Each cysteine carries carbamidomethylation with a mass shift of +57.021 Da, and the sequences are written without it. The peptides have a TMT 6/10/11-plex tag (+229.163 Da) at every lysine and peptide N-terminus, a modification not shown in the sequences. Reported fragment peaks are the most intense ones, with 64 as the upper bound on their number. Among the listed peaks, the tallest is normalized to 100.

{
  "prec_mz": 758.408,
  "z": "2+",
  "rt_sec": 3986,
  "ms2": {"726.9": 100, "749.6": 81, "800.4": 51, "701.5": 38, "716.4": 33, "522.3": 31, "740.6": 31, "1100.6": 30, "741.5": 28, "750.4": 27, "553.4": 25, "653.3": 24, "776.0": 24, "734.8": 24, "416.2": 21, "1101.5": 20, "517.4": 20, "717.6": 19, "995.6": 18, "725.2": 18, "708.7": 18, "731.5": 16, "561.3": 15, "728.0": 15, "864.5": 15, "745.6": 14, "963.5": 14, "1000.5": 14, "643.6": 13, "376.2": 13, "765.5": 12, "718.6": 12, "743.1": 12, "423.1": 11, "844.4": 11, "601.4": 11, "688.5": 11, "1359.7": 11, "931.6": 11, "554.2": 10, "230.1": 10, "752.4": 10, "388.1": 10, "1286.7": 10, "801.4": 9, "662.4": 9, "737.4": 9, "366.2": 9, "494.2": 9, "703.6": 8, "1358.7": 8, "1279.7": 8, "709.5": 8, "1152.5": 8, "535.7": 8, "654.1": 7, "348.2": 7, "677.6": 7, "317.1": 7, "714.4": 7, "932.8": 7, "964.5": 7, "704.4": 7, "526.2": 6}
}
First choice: SVHYPGEAVATR
Est. probability: 99%
PTMs: only the fixed ones
Chemical formula: C64[13C]4H107N18[15N]O20
Theoretical neutral mass: 1514.8044 Da
Explained intensity: 33%
Bond coverage: 6 of 11
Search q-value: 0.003
From protein: Glutamine--fructose-6-phosphate aminotransferase [isomerizing] 2 (GFPT2, O94808)
Protein positions: 188-199
Organism: Homo sapiens
Precursor neutral mass: 1514.801 Da
Ion assignments: b1 = 317.1 | b2 = 416.2 | y5 = 517.4 | b8^2 = 535.7 | b3 = 553.4 | b3 M+1 = 554.2 | a4 = 688.5 | b4 = 716.4 | b4 M+1 = 717.6 | p-H2O^2 = 749.6 | y8 = 800.4 | y8 M+1 = 801.4 | y9 = 963.5 | y9 M+1 = 964.5 | y10 = 1100.6 | y10 M+1 = 1101.5

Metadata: The sample was sourced from Homo sapiens. The peptides result from digestion with trypsin. Mass spectrometer Orbitrap Fusion, fragmentation CID. Fragment masses are of low resolution, good to about 0.5 m/z.